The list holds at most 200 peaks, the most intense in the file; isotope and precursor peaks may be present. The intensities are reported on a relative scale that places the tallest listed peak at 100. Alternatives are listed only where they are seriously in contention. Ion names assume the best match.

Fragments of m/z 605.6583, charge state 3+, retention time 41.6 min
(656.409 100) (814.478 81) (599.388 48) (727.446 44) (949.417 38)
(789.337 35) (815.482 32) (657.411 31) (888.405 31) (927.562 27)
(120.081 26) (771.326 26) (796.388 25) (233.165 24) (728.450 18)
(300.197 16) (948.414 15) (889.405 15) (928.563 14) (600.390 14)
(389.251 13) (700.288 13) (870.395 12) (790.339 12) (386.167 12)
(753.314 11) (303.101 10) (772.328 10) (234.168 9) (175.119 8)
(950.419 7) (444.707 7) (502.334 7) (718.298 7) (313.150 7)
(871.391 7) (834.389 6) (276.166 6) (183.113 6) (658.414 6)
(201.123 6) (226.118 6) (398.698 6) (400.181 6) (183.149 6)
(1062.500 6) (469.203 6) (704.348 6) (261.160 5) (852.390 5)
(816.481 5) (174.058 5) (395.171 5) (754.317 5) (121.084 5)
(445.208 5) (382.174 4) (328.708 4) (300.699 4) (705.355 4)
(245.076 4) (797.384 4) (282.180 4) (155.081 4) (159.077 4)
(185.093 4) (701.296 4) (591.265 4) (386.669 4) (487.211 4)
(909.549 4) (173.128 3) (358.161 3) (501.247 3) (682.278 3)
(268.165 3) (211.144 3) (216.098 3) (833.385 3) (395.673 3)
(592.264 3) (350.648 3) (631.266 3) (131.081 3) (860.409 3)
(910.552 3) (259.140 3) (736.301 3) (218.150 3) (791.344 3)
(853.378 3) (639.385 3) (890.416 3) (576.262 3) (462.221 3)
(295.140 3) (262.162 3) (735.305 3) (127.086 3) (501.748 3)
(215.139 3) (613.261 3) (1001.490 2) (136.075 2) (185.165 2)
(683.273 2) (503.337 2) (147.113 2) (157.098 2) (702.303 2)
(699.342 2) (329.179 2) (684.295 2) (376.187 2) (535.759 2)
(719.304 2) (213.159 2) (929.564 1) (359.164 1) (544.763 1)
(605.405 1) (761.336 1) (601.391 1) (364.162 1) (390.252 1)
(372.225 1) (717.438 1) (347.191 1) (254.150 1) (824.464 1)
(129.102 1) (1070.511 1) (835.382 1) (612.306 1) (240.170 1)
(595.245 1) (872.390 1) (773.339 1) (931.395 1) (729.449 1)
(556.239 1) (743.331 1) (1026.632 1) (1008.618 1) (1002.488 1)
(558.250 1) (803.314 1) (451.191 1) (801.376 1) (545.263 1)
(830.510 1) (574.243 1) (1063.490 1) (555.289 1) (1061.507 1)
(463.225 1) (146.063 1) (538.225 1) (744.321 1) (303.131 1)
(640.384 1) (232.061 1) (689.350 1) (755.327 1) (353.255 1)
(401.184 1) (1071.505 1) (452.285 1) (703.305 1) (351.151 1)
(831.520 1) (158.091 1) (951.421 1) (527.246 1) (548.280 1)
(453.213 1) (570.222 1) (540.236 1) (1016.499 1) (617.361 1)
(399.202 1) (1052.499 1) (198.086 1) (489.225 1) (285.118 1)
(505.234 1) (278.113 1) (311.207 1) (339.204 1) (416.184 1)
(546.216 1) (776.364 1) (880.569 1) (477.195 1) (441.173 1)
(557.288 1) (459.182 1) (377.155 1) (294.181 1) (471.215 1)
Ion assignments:
175.12  y1
276.17  y2
389.25  y3
502.33  y4
599.39  y5
300.20  y5^2
656.41  y6
328.71  y6^2
727.45  y7
814.48  y8
927.56  y9
1026.63  y10
185.09  b2
313.15  b3
400.18  b4
487.21  b5
574.24  b6
631.27  b7
718.30  b8
789.34  b9
888.41  b10
1001.49  b11
158.09  y1-NH3
259.14  y2-NH3
372.23  y3-NH3
639.39  y6-NH3
909.55  y9-H2O
1008.62  y10-H2O
295.14  b3-H2O
382.17  b4-H2O
469.20  b5-H2O
556.24  b6-H2O
613.26  b7-H2O
700.29  b8-H2O
771.33  b9-H2O
870.40  b10-H2O
1070.51  b12-H2O
157.10  a2
860.41  a10
127.09  internal-GP-CO
131.08  internal-SA-CO
155.08  internal-GP
159.08  internal-SA
173.13  internal-LS-CO
183.11  internal-LS-H2O
183.15  internal-PI-CO
185.17  internal-VL-CO
198.09  internal-QS-H2O
201.12  internal-LS
211.14  internal-PI
213.16  internal-VL
215.14  internal-IT
216.10  internal-QS
226.12  internal-PQ
268.17  internal-GPI
285.12  internal-QSS-H2O
303.13  internal-QSS
329.18  internal-LSAG
339.20  internal-AGPI
300.70  y5^2 13C
390.25  y3 13C
401.18  b4 13C
503.34  y4 13C
600.39  y5 13C
601.39  y5 13C2
640.38  y6-NH3 13C
657.41  y6 13C
658.41  y6 13C2
701.30  b8-H2O 13C
702.30  b8-H2O 13C2
703.31  b8-H2O 13C3
719.30  b8 13C
728.45  y7 13C
729.45  y7 13C2
772.33  b9-H2O 13C
773.34  b9-H2O 13C2
790.34  b9 13C
791.34  b9 13C2
815.48  y8 13C
816.48  y8 13C2
871.39  b10-H2O 13C
872.39  b10-H2O 13C2
889.41  b10 13C
890.42  b10 13C2
910.55  y9-H2O 13C
928.56  y9 13C
929.56  y9 13C2
1002.49  b11 13C
1071.51  b12-H2O 13C
Top candidate: SPQSSSGSAVLSAGPIITR (99%)
Formula: C76H131N23O28; Theoretical neutral mass: 1813.9534 Da; Precursor mass error: -0.2 ppm; Backbone bonds with an ion: 17 of 18; Protein: Zona pellucida-like domain-containing protein 1 (ZPLD1, Q8TCW7); Organism: Homo sapiens; Stretches of unproven order: S1-P2
Probable second peptide in the scan: FLDELEDEAK, 2+, precursor 604.79. Ions: y1 147.11, y2 218.15, b2 261.16, y3 347.19, b3 376.19, y4 462.22, y5 591.27, y6 704.35, y7 833.39, y8 948.41

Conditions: The sample analysed here came from Homo sapiens. Fragmentation | HCD.